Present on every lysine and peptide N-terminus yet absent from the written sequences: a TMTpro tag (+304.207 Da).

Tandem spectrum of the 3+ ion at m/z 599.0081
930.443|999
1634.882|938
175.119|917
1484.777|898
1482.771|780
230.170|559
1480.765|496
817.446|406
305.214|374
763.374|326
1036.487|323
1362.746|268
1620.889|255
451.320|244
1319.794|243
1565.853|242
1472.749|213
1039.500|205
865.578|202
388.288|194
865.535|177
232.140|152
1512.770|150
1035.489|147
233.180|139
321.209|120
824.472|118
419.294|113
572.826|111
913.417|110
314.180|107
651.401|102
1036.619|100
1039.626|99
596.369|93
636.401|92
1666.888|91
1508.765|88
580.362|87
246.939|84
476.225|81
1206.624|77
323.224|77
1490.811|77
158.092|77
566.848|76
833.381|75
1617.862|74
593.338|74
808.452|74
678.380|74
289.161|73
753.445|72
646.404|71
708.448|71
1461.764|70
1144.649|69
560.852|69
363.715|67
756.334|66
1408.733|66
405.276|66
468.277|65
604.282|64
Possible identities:
1. QKPGTAQWDR, 99%
Mods: only the fixed ones; Chemical formula: C67[13C]14H129N19[15N]4O22; Theoretical neutral mass: 1794.0034 Da; Precursor mass error: -0.5 ppm; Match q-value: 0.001; Source protein: Titin (Ttn, A2ASS6); Organism: Mus musculus
Annotated peaks:
  175.119 y1+
  476.225 y3+
  604.282 y4+
  833.381 y7+
  930.443 y8+
  1362.746 y9+
  865.578 b2+
  560.852 b5++
  596.369 b6++
  1319.794 b7+
  753.445 b8++
  1620.889 b9+
  158.092 y1-NH3+
  913.417 y8-NH3+
  651.401 b7-H2O++
  405.276 a1+
  593.338 p-NH3+++
  305.214 tag ion

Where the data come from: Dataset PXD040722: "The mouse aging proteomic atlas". The sample under study is from Mus musculus. Proteins were proteolysed with trypsin. Acquisition instrument: Orbitrap Fusion Lumos.